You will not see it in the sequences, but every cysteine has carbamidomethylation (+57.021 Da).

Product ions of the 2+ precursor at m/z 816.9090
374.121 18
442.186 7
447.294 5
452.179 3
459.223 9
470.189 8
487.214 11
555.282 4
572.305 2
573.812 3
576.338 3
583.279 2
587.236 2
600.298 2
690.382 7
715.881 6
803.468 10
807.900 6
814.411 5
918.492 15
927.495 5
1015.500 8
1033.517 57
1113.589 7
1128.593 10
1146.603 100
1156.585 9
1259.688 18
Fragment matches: y4 = 447.294, y5 +E = 576.338, y6 +N = 690.382, y7 +L = 803.468, y8 +D = 918.492, y9 +D = 1033.517, y10 +L = 1146.603, y10^2 = 573.812, y11 +I = 1259.688, y13^2 +GN = 715.881, b5 = 487.214, b6 +L = 600.298, y9-18 = 1015.500, y10-18 = 1128.593, b5-17 = 470.189, b6-17 = 583.279, a5 = 459.223, a6 = 572.305, prec-18^2 = 807.900
Possible identities: {"SDGNILDDLNEATKK": "99%"}
Modified residues: none
Theoretical neutral mass: 1631.8002 Da
Error: +2.0 ppm
Matched intensity: 83%
Backbone bonds with an ion: 9 of 14
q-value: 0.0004
Protein match: Protein COLD-REGULATED 15B, chloroplastic (COR15B, Q9SIN5)
Precursor neutral mass: 1631.803 Da
Stretches of unproven order: S1-D2, G3-N4, A12-K15

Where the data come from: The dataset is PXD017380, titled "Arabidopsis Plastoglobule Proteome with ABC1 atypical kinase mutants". The sample derives from Arabidopsis thaliana. The sample: strain: Col-0; time: 2.5 weeks growth; medium: soil, 16 hour photoperiod. Enzyme: trypsin. Instrument for these spectra: Q Exactive.